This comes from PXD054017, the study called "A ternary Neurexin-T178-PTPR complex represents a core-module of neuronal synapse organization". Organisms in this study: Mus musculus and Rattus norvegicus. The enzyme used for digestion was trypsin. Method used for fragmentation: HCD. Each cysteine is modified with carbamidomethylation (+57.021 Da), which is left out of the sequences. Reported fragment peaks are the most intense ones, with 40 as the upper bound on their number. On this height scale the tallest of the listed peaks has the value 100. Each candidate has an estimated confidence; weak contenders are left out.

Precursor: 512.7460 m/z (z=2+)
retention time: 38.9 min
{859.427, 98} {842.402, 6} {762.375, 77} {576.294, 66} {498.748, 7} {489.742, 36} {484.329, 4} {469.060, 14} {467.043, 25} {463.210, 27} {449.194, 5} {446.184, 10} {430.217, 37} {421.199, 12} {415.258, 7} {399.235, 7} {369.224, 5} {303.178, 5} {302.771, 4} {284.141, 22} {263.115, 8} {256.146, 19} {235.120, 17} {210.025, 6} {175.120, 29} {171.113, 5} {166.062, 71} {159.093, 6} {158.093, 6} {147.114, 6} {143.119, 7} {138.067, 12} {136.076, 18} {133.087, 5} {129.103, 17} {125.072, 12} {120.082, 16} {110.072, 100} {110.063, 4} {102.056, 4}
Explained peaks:
* 175.120 = y1
* 303.178 = y2
* 463.210 = y3
* 576.294 = y4
* 762.375 = y5
* 859.427 = y6
* 430.217 = y6++
* 166.062 = b1
* 263.115 = b2
* 449.194 = b3
* 158.093 = y1-NH3
* 446.184 = y3-NH3
* 842.402 = y6-NH3
* 138.067 = a1
* 235.120 = a2
* 421.199 = a3
* 256.146 = internal PW-CO
* 284.141 = internal PW
* 110.072 = immonium H
* 159.093 = immonium W
Leading candidate: [Formyl]-HPWICQR
Certainty: high
Mods: formylation on the N-terminus
Formula: C45H65N15O11S
Theoretical neutral mass: 1023.4709 Da
Matched intensity: 75%
Bonds covered: 6 of 6
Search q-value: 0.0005
Neutral mass: 1023.477 Da
Order not fixed by the main ion series: none